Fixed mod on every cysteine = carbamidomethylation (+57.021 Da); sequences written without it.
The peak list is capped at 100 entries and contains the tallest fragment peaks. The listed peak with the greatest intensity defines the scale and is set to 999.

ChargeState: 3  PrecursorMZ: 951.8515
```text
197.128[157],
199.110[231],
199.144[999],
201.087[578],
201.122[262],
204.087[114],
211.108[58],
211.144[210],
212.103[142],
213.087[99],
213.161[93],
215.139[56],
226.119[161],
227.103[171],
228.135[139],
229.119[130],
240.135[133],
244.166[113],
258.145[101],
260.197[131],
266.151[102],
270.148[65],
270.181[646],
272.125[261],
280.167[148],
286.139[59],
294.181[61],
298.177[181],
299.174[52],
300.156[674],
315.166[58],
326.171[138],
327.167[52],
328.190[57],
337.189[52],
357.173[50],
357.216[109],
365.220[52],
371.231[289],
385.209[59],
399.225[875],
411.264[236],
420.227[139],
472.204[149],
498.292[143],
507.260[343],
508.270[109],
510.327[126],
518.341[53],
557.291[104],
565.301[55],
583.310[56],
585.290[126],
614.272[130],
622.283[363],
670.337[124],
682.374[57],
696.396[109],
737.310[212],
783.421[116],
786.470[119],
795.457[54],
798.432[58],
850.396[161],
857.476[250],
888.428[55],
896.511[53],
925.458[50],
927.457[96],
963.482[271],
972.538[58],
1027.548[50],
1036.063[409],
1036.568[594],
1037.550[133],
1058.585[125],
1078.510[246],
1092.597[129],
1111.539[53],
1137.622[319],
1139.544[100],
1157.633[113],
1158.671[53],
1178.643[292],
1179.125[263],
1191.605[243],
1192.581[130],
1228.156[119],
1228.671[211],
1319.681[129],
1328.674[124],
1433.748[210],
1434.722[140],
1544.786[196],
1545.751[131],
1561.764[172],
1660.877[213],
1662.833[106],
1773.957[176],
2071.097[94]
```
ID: VVAEVGDIPTVLVQNKIDLLDDSCIK (99%)
Chemical formula: C125H213N31O42S
Monoisotopic mass: 2852.5205 Da
Precursor neutral mass: 2852.533 Da
Identified fragments:
  199.144 b2
  201.087 internal-AE
  201.122 internal-TV
  211.108 internal-EV-H2O
  211.144 internal-IP
  213.161 internal-VL
  228.135 internal-VQ
  229.119 internal-EV
  260.197 y2
  270.181 b3
  272.125 internal-VGD
  280.167 internal-PTV-H2O
  286.139 internal-EVG
  298.177 internal-PTV
  300.156 internal-VAE
  326.171 internal-DIP
  357.216 internal-KID
  371.231 a4
  385.209 internal-VGDI
  399.225 b4
  420.227 y3
  498.292 b5
  507.260 y4
  510.327 internal-PTVLV
  622.283 y5
  670.337 b7
  737.310 y6
  783.421 b8
  850.396 y7
  963.482 y8
  1027.548 y18-NH3^2
  1036.063 y18^2
  1036.568 y18^2 iso1
  1078.510 y9
  1092.597 y19^2
  1178.643 y21^2
  1191.605 y10
  1228.156 y22^2
  1319.681 y11
  1433.748 y12
  1544.786 y13-NH3
  1561.764 y13
  1660.877 y14
  1773.957 y15
  2071.097 y18

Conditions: The origin of the sample is Homo sapiens. Recorded for this sample: material: cell line; strain: CAOV3. Peptides were produced with trypsin as the protease. Method used for fragmentation: HCD.